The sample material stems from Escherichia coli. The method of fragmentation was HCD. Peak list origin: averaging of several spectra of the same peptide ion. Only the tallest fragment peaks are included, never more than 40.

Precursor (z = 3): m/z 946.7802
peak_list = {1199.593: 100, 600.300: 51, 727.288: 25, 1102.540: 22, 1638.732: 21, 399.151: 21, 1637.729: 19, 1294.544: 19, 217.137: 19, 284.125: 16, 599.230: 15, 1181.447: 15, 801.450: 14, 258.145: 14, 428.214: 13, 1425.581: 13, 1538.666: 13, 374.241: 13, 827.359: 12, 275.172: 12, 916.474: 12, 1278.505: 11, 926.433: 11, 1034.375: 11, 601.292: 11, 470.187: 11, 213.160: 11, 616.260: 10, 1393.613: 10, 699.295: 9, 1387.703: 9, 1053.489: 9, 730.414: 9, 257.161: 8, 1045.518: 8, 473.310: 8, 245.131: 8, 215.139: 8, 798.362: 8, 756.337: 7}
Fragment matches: {"y2 +QK": 275.17, "y3 +V": 374.24, "y4 +V": 473.31, "y6 +EQ": 730.41, "y7 +A": 801.45, "y8 +D": 916.47, "y9 +E": 1045.52, "y10 +G": 1102.54, "y11 +P": 1199.59, "y11^2": 600.30, "b2 +MI": 245.13, "y2-H2O": 257.16, "y2-NH3": 258.15, "a2": 217.14, "internal LV": 213.16, "internal PGE": 284.13, "internal PGED": 399.15, "internal AEQV": 428.21, "internal PGEDA": 470.19, "internal PGEDAE": 599.23}
Interpretation: MICYGASSHNLCFLVPGEDAEQVVQK
Confidence: probable, 90%
Chemical formula: C123H192N32O39S3
Calculated mass: 2837.3187 Da
Intensity explained: 60%
Order not shown by the fragments: M1-I2, C3-V15, E21-Q22, Q25-K26